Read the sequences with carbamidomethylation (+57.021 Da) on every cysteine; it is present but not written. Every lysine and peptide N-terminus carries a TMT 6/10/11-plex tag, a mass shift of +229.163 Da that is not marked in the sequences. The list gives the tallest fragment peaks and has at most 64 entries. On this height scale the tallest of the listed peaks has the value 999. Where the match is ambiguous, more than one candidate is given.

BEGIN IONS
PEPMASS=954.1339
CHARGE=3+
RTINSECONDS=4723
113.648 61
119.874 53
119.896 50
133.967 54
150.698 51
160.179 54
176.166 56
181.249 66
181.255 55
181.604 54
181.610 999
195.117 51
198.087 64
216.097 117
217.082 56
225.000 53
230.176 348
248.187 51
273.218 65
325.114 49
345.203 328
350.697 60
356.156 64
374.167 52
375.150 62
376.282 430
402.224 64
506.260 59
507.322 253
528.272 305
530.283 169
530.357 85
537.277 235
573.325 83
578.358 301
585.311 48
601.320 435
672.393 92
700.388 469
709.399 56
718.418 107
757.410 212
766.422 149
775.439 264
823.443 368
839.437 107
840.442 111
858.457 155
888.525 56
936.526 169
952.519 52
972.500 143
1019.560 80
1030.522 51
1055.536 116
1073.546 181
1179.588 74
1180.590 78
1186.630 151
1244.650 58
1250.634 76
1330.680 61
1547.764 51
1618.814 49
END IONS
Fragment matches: {"y1": 376.282, "y2": 507.322, "y3": 578.358, "y4": 709.399, "y5": 766.422, "y6": 823.443, "y7": 936.526, "b1": 345.203, "b2": 402.224, "b3": 530.283, "b4": 601.320, "b5": 700.388, "b6": 757.410, "b7": 858.457, "b8": 972.500, "b9": 1073.546, "b10": 1186.630, "b12": 1330.680, "y8-CH4SO": 1019.560, "y10-CH4SO": 1250.634, "b7-H2O": 840.442, "b9-H2O": 1055.536, "a4": 573.325, "a5": 672.393, "internal-TN": 216.097, "internal-SE": 217.082}
Possible identities:
#1 N[Deamidated]GQAVGTNTIGSSEACM[Oxidation]LGGMAMK [0.99]
Modified residues: deamidation on N1 and oxidation on M17; Calculated mass: 2859.3641 Da; Backbone bonds with an ion: 18 of 23; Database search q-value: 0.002; Order not shown by the fragments: G11-S12, S13-M17

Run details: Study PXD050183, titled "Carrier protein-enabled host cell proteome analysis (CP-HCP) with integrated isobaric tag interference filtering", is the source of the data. Organism: Escherichia coli. Sample conditions: strain: DH5-alpha; material: cell lysate digest; medium: LB broth. Proteins were cut into peptides with trypsin. Spectra were recorded on Orbitrap Fusion using HCD fragmentation.